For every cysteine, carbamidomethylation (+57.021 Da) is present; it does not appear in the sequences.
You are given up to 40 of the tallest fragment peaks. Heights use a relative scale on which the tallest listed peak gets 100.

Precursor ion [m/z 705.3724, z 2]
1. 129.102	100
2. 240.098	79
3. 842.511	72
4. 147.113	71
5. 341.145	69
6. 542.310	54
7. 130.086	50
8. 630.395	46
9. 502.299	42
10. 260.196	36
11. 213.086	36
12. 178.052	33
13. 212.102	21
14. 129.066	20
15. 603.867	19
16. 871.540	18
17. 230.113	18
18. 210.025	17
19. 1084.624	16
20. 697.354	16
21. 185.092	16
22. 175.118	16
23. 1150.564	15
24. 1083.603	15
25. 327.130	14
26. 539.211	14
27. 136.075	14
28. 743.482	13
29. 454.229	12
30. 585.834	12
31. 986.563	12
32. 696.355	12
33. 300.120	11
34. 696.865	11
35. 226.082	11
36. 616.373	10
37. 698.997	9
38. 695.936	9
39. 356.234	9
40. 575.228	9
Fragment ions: 147.113 y1 | 260.196 y2 | 502.299 y4 | 630.395 y5 | 743.482 y6 | 871.540 y7 | 986.563 y8 | 1083.603 y9 | 542.310 y9 2+ | 585.834 y10 2+ | 240.098 b2 | 327.130 b3 | 539.211 b5 | 1150.564 b10 | 129.102 y1-H2O | 130.086 y1-NH3 | 212.102 a2 | 696.865 p-NH3 2+ | 185.092 int. SP | 213.086 int. PD | 300.120 int. SPD | 341.145 int. PDQ | 454.229 int. PDQI
Ranking:
#1 [Gln->pyro-Glu]-QQSPDQIKNQLK: 99%
Mods: cyclisation to pyroglutamate on the N-terminus; Formula: C60H100N18O21; Calculated monoisotopic mass: 1408.7310 Da; Precursor error: -0.6 ppm; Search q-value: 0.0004; Species: Dictyostelium discoideum; Neutral mass: 1408.730 Da; Stretches of unproven order: Q1-Q2, N9-Q10

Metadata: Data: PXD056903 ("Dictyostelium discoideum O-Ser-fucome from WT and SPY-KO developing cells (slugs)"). Source organism: Dictyostelium discoideum. O-fucosylated proteins of Dictyostelium discoideum slugs were captured by immunoprecipitation with anti-O-Ser-fucose antibodies. Wild-type AX3 was compared with a spy knockout lacking the O-fucosyltransferase, using three biological replicates with three technical replicates each. The sample: strain: AX3; genotype: wild type; treatment: immunoprecipitation with anti-O-Ser-fucose antibody; extract: anti-FOS immunoprecipitate. Proteins were proteolysed with trypsin. How were the spectra acquired? On Q Exactive Plus, using HCD.